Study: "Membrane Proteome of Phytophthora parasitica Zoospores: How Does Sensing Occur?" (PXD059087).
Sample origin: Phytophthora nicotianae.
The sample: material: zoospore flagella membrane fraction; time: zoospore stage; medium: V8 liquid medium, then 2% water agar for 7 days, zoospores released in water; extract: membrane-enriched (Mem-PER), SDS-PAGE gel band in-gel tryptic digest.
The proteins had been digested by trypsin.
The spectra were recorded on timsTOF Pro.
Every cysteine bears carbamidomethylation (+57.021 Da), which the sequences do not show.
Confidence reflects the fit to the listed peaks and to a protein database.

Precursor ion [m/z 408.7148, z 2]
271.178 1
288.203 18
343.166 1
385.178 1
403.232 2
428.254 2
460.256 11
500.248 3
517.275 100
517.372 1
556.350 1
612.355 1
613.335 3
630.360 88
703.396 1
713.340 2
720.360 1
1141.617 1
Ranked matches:
1. GELGGDLR | confident
Modifications: none
Molecular formula: C33H57N11O13
Mass error: +1.6 ppm
Bond coverage: 5 of 7
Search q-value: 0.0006
Residues the ladder does not order: G1-E2, L7-R8
Annotation:
  517.275 y5
  630.360 y6
  288.203 y2
  460.256 y4
  613.335 y6-NH3
  500.248 y5-NH3
  403.232 y3
  612.355 y6-H2O
  271.178 y2-NH3